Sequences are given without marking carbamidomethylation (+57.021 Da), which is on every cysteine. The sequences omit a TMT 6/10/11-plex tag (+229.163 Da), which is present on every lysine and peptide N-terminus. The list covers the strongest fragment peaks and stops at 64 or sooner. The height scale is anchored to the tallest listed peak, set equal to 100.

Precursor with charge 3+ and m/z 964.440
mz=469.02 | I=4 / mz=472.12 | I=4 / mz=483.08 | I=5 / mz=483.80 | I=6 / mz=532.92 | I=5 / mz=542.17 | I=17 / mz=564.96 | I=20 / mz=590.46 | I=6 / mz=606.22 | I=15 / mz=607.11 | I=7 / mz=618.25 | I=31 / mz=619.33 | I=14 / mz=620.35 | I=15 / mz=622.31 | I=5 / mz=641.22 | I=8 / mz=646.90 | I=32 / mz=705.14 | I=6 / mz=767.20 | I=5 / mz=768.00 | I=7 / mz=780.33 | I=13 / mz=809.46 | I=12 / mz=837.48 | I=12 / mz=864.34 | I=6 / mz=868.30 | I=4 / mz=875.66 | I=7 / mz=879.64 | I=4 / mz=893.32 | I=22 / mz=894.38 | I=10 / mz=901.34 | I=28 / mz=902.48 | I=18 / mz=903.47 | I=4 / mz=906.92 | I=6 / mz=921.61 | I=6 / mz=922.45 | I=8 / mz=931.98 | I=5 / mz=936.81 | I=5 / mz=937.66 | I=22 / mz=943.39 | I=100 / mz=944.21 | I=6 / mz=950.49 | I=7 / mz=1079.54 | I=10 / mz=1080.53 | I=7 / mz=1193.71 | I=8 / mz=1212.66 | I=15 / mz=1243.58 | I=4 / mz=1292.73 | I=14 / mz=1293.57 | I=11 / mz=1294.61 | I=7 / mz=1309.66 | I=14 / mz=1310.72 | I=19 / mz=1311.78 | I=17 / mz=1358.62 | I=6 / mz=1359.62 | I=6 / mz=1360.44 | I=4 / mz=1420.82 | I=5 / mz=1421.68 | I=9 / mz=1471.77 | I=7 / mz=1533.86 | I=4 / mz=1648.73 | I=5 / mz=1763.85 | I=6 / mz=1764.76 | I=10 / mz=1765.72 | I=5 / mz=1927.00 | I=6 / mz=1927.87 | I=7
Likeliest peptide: ENFCIGENVQLDDYPYVHM[Oxidation]M[Oxidation]R (confidence 0.99)
Modified residues: oxidation on M19 and oxidation on M20
Molecular formula: C122[13C]4H188N31[15N]O40S3
Calculated monoisotopic mass: 2890.2927 Da
Neutral mass: 2890.298 Da
Identified fragments: [(564.96, "y8(2+)"), (606.22, "y4"), (607.11, "y4+i"), (620.35, "b3"), (622.31, "y9(2+)"), (646.90, "b9(2+)"), (780.33, "b4"), (868.30, "y6"), (893.32, "b5"), (894.38, "b5+i"), (906.92, "y14(2+)"), (922.45, "a6"), (950.49, "b6"), (1079.54, "b7"), (1080.53, "b7+i"), (1243.58, "y9"), (1292.73, "b9"), (1293.57, "b9+i"), (1358.62, "y10"), (1359.62, "y10+i"), (1420.82, "b10"), (1471.77, "y11"), (1533.86, "b11"), (1648.73, "b12"), (1763.85, "b13"), (1927.00, "b14"), (1927.87, "b14+i")]

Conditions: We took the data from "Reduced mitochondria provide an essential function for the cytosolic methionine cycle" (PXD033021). The origin of the sample is Paratrimastix pyriformis. Experimental condition: material: cells; tmt channels: differential centrifugation subcellular fractions (LOPIT). Proteins were cut into peptides with trypsin. The spectra come from Orbitrap Fusion, and fragmentation was by CID. Low-resolution MS/MS; allow 0.5 m/z on fragment masses.